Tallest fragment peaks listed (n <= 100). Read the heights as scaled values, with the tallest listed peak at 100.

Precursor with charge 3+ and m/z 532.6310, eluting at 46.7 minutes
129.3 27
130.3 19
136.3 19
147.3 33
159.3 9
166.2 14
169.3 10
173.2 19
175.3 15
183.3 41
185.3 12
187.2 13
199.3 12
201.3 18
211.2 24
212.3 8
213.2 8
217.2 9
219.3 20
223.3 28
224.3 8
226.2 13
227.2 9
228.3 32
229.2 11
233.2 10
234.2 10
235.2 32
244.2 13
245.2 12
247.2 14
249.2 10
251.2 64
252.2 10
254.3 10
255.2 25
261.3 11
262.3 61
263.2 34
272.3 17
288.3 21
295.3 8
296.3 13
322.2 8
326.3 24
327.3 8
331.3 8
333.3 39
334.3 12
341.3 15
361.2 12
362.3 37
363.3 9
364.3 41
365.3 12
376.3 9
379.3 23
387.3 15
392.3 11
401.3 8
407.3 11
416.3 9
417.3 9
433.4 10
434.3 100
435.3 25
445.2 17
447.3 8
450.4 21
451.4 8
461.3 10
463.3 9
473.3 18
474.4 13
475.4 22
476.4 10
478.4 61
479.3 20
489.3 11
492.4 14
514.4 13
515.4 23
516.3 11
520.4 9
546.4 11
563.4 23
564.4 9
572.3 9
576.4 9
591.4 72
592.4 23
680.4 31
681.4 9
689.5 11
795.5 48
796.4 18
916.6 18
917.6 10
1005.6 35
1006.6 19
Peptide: VQIHLPIDFVTADK - 99%
Chemical formula: C74H118N18O21
Calculated mass: 1594.8719 Da
Error: -0.5 ppm
Explained intensity: 39%
Cleavages seen: 10 of 13
Order not shown by the fragments: V1-Q2, P6-I7, F9-V10
Fragment matches:
  147.3 y1
  262.3 y2
  333.3 y3
  434.3 y4
  680.4 y6
  795.5 y7
  1005.6 y9
  228.3 b2
  341.3 b3
  478.4 b4
  591.4 b5
  296.3 b5++
  401.3 b7++
  916.6 b8
  244.2 y2-H2O
  416.3 y4-H2O
  515.4 y5-H2O
  461.3 b4-NH3
  435.3 y4 M+1
  479.3 b4 M+1
  592.4 b5 M+1
  681.4 y6 M+1
  796.4 y7 M+1
  917.6 b8 M+1
  1006.6 y9 M+1

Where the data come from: Origin (species): Apis mellifera. Conditions of this sample: material: hemocytes; extract: cell-surface tryptic shaving peptides. Digestion enzyme: trypsin. Fragmentation: HCD; instrument: Orbitrap Exploris 240. Fragment m/z values are accurate only to about 0.5.